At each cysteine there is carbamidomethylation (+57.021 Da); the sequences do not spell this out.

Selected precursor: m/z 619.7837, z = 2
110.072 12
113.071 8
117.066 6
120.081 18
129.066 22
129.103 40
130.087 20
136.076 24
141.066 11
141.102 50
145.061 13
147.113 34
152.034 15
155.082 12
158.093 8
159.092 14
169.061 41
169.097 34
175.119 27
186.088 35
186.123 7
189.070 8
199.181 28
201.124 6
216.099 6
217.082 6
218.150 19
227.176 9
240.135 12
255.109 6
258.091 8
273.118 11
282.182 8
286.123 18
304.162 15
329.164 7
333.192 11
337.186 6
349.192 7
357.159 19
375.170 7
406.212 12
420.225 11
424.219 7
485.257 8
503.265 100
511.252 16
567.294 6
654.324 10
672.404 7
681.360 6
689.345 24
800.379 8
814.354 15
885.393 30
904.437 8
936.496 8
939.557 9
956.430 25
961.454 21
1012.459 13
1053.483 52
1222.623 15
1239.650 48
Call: GQPAACSFSWK (prob. 99%)
Modified residues: only the fixed ones
Precursor error: -1.7 ppm
Share of listed intensity explained: 34%
Cleavages seen: 9 of 10
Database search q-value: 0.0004
Precursor neutral mass: 1237.553 Da
Interpreted peaks:
110.072 12 n/a
113.071 8 n/a
117.066 6 n/a
120.081 18 Imm-F
129.066 22 n/a
129.103 40 y1-H2O
130.087 20 y1-NH3
136.076 24 n/a
141.066 11 n/a
141.102 50 n/a
145.061 13 n/a
147.113 34 y1
152.034 15 n/a
155.082 12 n/a
158.093 8 a2
159.092 14 Imm-W
169.061 41 b2-NH3
169.097 34 n/a
175.119 27 n/a
186.088 35 b2
186.123 7 n/a
189.070 8 n/a
199.181 28 n/a
201.124 6 n/a
216.099 6 n/a
217.082 6 n/a
218.150 19 n/a
227.176 9 n/a
240.135 12 int PAA
255.109 6 n/a
258.091 8 n/a
273.118 11 n/a
282.182 8 n/a
286.123 18 n/a
304.162 15 n/a
329.164 7 n/a
333.192 11 y2
337.186 6 n/a
349.192 7 n/a
357.159 19 n/a
375.170 7 n/a
406.212 12 n/a
420.225 11 y3
424.219 7 n/a
485.257 8 n/a
503.265 100 n/a
511.252 16 n/a
567.294 6 y4
654.324 10 y5
672.404 7 n/a
681.360 6 n/a
689.345 24 n/a
800.379 8 n/a
814.354 15 y6
885.393 30 y7
904.437 8 n/a
936.496 8 n/a
939.557 9 n/a
956.430 25 y8
961.454 21 n/a
1012.459 13 n/a
1053.483 52 y9
1222.623 15 n/a
1239.650 48 n/a

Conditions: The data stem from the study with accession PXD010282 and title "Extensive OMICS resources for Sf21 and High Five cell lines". Species in the dataset: Spodoptera frugiperda and Trichoplusia ni. The sample: strain: Sf21; material: cells; extract: tryptic peptides, high pH reversed-phase prefractionated; method: MaxQuant Andromeda peak list, HCD FTMS. Digestion of the proteins employed trypsin. Peaks come from MaxQuant's processed lists, in which most multiply charged fragments are given as 1+.